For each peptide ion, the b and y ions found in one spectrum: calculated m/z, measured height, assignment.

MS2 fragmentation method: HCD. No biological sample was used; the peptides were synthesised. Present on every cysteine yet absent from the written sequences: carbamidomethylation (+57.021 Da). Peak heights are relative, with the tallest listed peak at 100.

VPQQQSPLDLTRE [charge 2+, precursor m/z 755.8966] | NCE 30
197.128	14	b2+
304.162	7	y2+
325.187	14	b3+
405.209	4	y3+
453.246	10	b4+
518.293	23	y4+
581.304	15	b5+
633.320	11	y5+
668.336	8	b6+
682.370	6	b12++
706.362	100	y12++
843.457	43	y7+
930.489	44	y8+
993.500	6	b9+
1058.548	22	y9+
1186.606	26	y10+
1314.665	19	y11+

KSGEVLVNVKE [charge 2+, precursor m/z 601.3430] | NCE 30
148.060	8	y1+
216.134	13	b2+
276.155	92	y2+
357.213	8	b7++
375.224	18	y3+
402.198	10	b4+
414.235	10	b8++
463.769	3	b9++
489.267	33	y4+
501.267	23	b5+
527.816	8	b10++
588.335	21	y5+
614.351	33	b6+
701.419	21	y6+
713.419	46	b7+
800.488	15	y7+
827.462	59	b8+
926.531	100	b9+
986.552	21	y9+
1073.584	46	y10+

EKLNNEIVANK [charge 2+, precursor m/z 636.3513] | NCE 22
147.113	22	y1+
258.145	22	b2+
261.156	44	y2+
332.193	89	y3+
371.229	44	b3+
431.261	44	y4+
544.345	22	y5+
571.830	56	y10++
673.388	22	y6+
787.431	22	y7+
841.441	11	b7+
901.474	56	y8+
940.510	33	b8+
1011.547	22	b9+
1014.558	100	y9+
1125.590	11	b10+

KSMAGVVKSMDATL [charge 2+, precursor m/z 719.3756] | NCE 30
132.102	26	y1+
216.134	32	b2+
233.150	82	y2+
347.175	24	b3+
418.212	38	b4+
475.233	21	b5+
567.786	47	b11++
574.302	91	b6+
603.305	56	b12++
653.828	88	b13++
673.370	100	b7+
765.381	50	y7+
801.465	29	b8+
864.450	53	y8+
888.497	18	b9+
963.518	15	y9+
1019.538	24	b10+
1020.539	53	y10+
1091.577	38	y11+
1134.565	24	b11+
1205.602	38	b12+
1222.617	21	y12+
1309.649	35	y13+

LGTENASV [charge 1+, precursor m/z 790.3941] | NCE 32
171.113	16	b2+
205.118	29	y2+
272.160	49	b3+
390.198	14	y4+
401.203	34	b4+
515.246	35	b5+
586.283	100	b6+
673.315	28	b7+

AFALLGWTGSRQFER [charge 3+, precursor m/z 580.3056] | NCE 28
175.119	3	y1+
219.113	27	b2+
290.150	27	b3+
403.234	9	b4+
440.225	2	y7++
490.749	3	y8++
516.318	2	b5+
583.789	10	y9++
612.299	90	y10++
668.841	74	y11++
725.383	45	y12++
760.902	100	y13++
834.436	3	y14++

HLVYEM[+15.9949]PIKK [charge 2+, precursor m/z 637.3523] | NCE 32
147.113	10	y1+
251.150	100	b2+
275.208	17	y2+
350.219	20	b3+
395.184	10	b6++
485.345	20	y4+
513.282	6	b4+
568.823	2	y9++
632.380	8	y5+
642.325	8	b5+
761.423	6	y6+
789.360	21	b6+
886.413	2	b7+
924.486	23	y7+
999.497	8	b8+
1023.554	47	y8+
1127.592	3	b9+
1136.638	15	y9+

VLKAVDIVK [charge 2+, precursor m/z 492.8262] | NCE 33
147.113	38	y1+
213.160	18	b2+
246.181	16	y2+
341.255	2	b3+
359.265	14	y3+
386.750	56	y7++
412.292	9	b4+
443.292	33	y8++
474.292	12	y4+
511.360	4	b5+
573.361	23	y5+
626.387	33	b6+
644.398	95	y6+
739.471	16	b7+
772.493	100	y7+
838.540	2	b8+
885.577	15	y8+

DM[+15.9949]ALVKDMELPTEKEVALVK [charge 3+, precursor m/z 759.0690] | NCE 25
147.113	37	y1+
246.181	12	y2+
263.070	17	b2+
334.107	32	b3+
359.265	6	y3+
393.758	4	y7++
430.302	5	y4+
447.191	26	b4+
525.236	7	b9++
546.259	19	b5+
557.329	100	y10++
581.778	7	b10++
613.871	60	y11++
658.413	5	y6+
743.913	7	y13++
786.508	9	y7+
789.381	9	b7+
801.426	13	y14++
865.474	35	y15++
915.008	35	y16++
958.971	9	b17++
971.550	17	y17++
1007.069	18	y18++
1015.513	13	b18++
1049.464	33	b9+
1065.047	9	b19++
1113.651	29	y10+
1162.548	26	b10+

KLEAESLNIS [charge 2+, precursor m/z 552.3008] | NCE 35
106.050	37	y1+
219.134	41	y2+
242.186	17	b2+
329.674	4	b6++
333.177	2	y3+
371.229	18	b3+
442.266	7	b4+
443.237	3	b8++
499.779	5	b9++
571.309	23	b5+
658.341	49	b6+
771.425	44	b7+
885.468	100	b8+
998.552	3	b9+

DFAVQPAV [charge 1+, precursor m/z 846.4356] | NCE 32
189.123	14	y2+
263.103	52	b2+
286.176	33	y3+
334.140	100	b3+
414.235	4	y4+
433.208	16	b4+
561.267	2	b5+

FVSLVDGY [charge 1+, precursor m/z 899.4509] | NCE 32
182.081	11	y1+
239.103	17	y2+
247.144	93	b2+
334.176	100	b3+
354.130	16	y3+
447.260	36	b4+
453.198	10	y4+
546.329	7	b5+

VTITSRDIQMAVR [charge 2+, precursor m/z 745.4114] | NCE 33
175.119	100	y1+
201.123	34	b2+
274.187	8	y2+
345.224	10	y3+
415.255	16	b4+
476.265	9	y4+
507.783	12	b9++
538.287	19	y9++
604.324	15	y5+
645.353	17	y11++
695.877	10	y12++
717.408	60	y6+
773.415	38	b7+
832.435	37	y7+
886.499	13	b8+
1014.558	28	b9+
1145.598	11	b10+
1216.635	23	b11+
1315.704	24	b12+